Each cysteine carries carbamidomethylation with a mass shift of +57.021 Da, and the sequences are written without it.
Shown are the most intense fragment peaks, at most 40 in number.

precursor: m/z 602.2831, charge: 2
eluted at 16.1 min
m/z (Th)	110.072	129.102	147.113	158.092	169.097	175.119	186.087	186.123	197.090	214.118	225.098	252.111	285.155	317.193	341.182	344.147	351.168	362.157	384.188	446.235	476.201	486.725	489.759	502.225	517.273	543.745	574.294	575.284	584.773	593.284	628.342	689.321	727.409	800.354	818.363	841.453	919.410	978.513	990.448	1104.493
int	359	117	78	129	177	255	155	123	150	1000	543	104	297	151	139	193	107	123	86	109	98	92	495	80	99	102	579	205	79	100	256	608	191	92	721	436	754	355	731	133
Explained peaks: 175.119: y1 +R, 317.193: y3 +AA, 446.235: y4 +E, 517.273: y5 +A, 574.294: y6 +G, 689.321: y7 +D, 818.363: y8 +E, 919.410: y9 +T, 990.448: y10 +A, 1104.493: y11 +N, 214.118: b2 +VN, 285.155: b3 +A, 158.092: y1-NH3, 800.354: y8-H2O, 486.725: y10-H2O²⁺, 543.745: y11-H2O²⁺, 197.090: b2-NH3, 186.123: a2, 593.284: parent-H2O²⁺, 186.087: internal NA
Candidates, best first:
  VNATEDGAEAAR | 0.99
Modified residues: none
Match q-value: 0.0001
Protein match: Magnesium transporter MgtE (mgtE, A0ABX6EG09)
Observed mass: 1202.552 Da
Stretches of unproven order: none

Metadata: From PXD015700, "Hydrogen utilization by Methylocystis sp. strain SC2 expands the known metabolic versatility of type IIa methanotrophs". The sample was taken from Methylocystis hydrogenophila. The sample: strain: SC2; material: cells. Enzyme used for proteolysis: trypsin. The measurements were made on Q Exactive.